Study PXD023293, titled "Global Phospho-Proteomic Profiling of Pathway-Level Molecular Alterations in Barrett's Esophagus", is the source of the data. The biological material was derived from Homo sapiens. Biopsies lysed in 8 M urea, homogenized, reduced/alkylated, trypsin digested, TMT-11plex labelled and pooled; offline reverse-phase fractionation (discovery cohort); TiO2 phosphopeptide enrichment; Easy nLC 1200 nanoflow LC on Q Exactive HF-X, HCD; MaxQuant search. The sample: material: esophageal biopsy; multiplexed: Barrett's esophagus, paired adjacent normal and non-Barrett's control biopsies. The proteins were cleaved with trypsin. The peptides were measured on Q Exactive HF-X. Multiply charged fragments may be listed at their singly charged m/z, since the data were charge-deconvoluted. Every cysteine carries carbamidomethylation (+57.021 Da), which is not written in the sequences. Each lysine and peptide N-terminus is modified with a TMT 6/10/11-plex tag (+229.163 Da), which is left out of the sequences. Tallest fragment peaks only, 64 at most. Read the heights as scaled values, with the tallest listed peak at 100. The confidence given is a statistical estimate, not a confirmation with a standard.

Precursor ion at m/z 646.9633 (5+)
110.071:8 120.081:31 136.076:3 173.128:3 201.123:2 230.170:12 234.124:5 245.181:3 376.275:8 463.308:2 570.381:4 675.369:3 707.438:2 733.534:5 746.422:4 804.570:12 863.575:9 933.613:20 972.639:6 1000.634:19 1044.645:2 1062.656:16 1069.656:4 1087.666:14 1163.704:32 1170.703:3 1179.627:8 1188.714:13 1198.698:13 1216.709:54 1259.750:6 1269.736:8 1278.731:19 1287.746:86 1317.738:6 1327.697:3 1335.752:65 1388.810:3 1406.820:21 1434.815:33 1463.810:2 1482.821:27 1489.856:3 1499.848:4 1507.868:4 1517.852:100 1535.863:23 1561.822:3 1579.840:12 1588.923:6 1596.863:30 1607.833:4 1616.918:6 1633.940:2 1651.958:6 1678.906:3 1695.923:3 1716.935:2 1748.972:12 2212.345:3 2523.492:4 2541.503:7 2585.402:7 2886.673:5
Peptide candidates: {"KLYHSEAFTVNFGDTEEAKK": "secure, 99%"}
Elemental formula: C136[13C]16H236N30[15N]4O42 | Theoretical neutral mass: 3229.7795 Da | Error: +0.2 ppm | Share of listed intensity explained: 89% | Bond coverage: 17 of 19 | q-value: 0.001 | Protein: Alpha-1-antitrypsin (SERPINA1, P01009)
Matched peaks: H immonium 110.07, F immonium 120.08, Y immonium 136.08, int(TV-CO) 173.13, int(TV) 201.12, whole tag 230.17, y2 3+ 245.18, y1 376.28, y2 733.53, y3 804.57, b3 863.58, y4 933.61, a4 972.64, b4 1000.63, y5-H2O 1044.65, y5 1062.66, b5-H2O 1069.66, b5 1087.67, y6 1163.70, a6 1188.71, b6-H2O 1198.70, b6 1216.71, a7 1259.75, b7-H2O 1269.74, y7 1278.73, b7 1287.75, y8-H2O 1317.74, y8 1335.75, a8 1406.82, b8 1434.82, y9 1482.82, a9 1507.87, b9-H2O 1517.85, b9 1535.86, y10-NH3 1579.84, y10 1596.86, b10-H2O 1616.92, y11-NH3 1678.91, y11 1695.92, b11 1748.97